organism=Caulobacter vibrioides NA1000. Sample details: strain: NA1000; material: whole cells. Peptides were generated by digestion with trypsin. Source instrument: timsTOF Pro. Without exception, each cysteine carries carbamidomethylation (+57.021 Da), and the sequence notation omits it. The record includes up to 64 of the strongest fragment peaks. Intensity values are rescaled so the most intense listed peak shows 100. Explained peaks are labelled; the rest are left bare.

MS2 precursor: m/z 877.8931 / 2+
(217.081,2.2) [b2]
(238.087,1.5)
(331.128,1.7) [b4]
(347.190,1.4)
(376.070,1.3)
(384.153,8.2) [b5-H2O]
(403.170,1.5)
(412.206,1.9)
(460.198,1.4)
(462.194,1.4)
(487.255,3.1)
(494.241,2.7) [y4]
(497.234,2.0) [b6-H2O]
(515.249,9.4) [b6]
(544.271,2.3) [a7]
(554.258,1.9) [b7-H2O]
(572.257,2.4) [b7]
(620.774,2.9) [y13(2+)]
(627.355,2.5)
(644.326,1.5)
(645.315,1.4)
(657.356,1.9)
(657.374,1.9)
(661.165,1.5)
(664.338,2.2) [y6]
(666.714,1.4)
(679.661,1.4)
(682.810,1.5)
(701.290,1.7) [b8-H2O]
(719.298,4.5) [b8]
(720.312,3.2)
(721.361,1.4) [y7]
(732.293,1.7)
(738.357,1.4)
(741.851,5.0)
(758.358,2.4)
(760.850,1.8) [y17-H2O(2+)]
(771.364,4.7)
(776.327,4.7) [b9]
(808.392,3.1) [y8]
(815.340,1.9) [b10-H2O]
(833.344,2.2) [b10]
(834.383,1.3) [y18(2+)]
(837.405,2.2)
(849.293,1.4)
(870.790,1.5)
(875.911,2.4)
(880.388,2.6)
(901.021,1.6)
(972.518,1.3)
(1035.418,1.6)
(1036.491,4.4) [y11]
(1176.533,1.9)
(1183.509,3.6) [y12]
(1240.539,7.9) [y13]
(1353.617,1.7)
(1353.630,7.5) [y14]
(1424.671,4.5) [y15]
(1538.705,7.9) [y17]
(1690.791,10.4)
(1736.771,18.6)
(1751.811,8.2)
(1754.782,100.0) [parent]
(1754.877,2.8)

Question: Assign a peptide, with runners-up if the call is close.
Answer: SEGGALGM(ox)GGNSGGLM(ox)TAR, probability 0.99

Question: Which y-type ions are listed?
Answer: y4, y6, y7, y8, y11, y12, y13, y14, y15, y17 and y18.

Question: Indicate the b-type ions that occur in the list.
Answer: b2, b4, b6, b7, b8, b9 and b10.

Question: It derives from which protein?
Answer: Protein-export membrane protein SecG (CCNA_01790, A0A0H3C945), residues 26 to 44.

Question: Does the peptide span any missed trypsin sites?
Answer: It has none.